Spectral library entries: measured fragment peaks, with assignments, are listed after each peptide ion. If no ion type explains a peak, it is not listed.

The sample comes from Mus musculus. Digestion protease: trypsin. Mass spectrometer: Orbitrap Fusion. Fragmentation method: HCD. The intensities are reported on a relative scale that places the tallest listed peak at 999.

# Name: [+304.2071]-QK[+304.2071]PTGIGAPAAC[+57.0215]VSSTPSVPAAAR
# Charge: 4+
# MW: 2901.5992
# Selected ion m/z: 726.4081
|Ion m/z|I|label|
|---|---|---|
|175.120|94|y1|
|240.135|127|int. APA|
|305.215|85|tag ion|
|433.295|133|b2^2|
|468.258|91|y5-NH3|
|485.284|190|y5|
|532.342|87|b4^2|
|560.857|83|b5^2|
|617.398|143|b6^2|
|645.908|191|b7^2|
|681.427|999|b8^2|
|765.473|328|b10^2|
|768.438|553|y8|
|800.991|218|b11^2|
|956.519|152|y10|
|1043.550|216|y11|
Confidence: 99%

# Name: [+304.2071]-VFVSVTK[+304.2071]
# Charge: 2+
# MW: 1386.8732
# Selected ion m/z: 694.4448
|Ion m/z|I|label|
|---|---|---|
|120.081|123|imm(F)|
|305.216|597|tag ion|
|376.289|489|a1|
|404.285|999|b1|
|451.322|784|y1|
|523.362|94|a2|
|551.354|826|b2|
|552.369|524|y2|
|622.430|121|a3|
|650.422|476|b3|
|651.438|252|y3|
|719.445|163|b4-H2O|
|737.454|397|b4|
|738.470|697|y4|
|818.512|179|b5-H2O|
|836.526|162|b5|
|837.536|257|y5|
|984.604|690|y6|
Confidence: 99%